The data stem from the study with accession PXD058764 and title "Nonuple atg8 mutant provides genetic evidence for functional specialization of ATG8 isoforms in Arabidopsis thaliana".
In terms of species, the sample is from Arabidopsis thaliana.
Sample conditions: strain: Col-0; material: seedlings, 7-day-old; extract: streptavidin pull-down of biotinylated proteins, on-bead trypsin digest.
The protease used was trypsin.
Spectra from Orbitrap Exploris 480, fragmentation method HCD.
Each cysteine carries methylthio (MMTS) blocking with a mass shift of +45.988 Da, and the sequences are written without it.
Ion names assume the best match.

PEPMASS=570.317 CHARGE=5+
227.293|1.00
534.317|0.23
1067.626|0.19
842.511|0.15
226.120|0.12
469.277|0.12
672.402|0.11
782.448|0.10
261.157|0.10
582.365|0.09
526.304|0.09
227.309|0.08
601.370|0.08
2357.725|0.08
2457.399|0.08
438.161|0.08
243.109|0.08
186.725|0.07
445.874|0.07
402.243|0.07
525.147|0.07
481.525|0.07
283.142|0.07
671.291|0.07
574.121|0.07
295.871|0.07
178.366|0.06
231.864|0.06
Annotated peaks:
m/z 261.16: y2+
m/z 601.37: y5+
m/z 672.40: y6+
m/z 842.51: y8+
m/z 1067.63: y10+
m/z 534.32: y10++
m/z 469.28: b4+
m/z 582.37: b5+
m/z 782.45: b7+
m/z 283.14: internal PQG
Best hit: LLNQLAEIGNSSDLQALPQGLANLLNK
Posterior probability: 0.90
Modifications: none | Molecular formula: C124H211N35O41 | Cleavages seen: 8 of 26 | Neutral mass: 2846.549 Da | Order not fixed by the main ion series: L1-Q4, A6-E7, I8-L17, P18-Q19, G20-L21, N23-L25, N26-K27